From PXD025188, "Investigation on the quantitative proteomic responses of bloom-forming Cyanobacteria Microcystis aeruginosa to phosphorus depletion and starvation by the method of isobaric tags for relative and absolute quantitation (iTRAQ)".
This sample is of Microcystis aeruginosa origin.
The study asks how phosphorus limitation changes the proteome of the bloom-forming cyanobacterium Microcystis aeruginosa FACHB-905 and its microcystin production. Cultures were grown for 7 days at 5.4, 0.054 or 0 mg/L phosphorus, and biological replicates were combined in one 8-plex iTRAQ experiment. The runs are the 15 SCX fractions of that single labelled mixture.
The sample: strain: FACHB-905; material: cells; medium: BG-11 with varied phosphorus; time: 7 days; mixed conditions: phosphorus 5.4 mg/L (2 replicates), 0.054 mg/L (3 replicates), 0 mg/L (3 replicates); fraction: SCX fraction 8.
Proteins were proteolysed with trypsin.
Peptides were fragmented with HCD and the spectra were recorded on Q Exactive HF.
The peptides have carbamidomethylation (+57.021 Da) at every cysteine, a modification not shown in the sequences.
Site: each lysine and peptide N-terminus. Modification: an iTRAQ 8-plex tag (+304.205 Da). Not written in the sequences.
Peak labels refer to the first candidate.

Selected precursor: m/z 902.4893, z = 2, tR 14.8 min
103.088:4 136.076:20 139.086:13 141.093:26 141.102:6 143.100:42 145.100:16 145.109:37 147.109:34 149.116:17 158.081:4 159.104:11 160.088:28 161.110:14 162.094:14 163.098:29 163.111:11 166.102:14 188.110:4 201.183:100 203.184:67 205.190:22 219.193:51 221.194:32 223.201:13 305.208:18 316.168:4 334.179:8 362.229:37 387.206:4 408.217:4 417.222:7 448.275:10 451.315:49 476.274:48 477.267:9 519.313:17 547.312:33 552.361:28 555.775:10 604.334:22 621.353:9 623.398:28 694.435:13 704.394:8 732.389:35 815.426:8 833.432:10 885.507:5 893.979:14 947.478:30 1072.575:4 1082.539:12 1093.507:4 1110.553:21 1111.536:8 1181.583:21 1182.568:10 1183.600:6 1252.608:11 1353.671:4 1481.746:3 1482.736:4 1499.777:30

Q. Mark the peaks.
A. 136.076 (Y immonium) | 305.208 (cleaved tag) | 362.229 (b1) | 448.275 (a2) | 451.315 (y1) | 476.274 (b2) | 477.267 (y6-H2O++) | 519.313 (a3) | 547.312 (b3) | 552.361 (y2) | 604.334 (b4) | 623.398 (y3) | 694.435 (y4) | 704.394 (a5) | 732.389 (b5) | 815.426 (b6-H2O) | 833.432 (b6) | 893.979 (precursor-NH3++) | 947.478 (b7) | 1072.575 (y7) | 1082.539 (a8) | 1093.507 (b8-NH3) | 1110.553 (b8) | 1181.583 (b9) | 1183.600 (y8-NH3) | 1252.608 (b10) | 1353.671 (b11)

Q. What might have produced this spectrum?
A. GNAGQTNYAATK (0.99)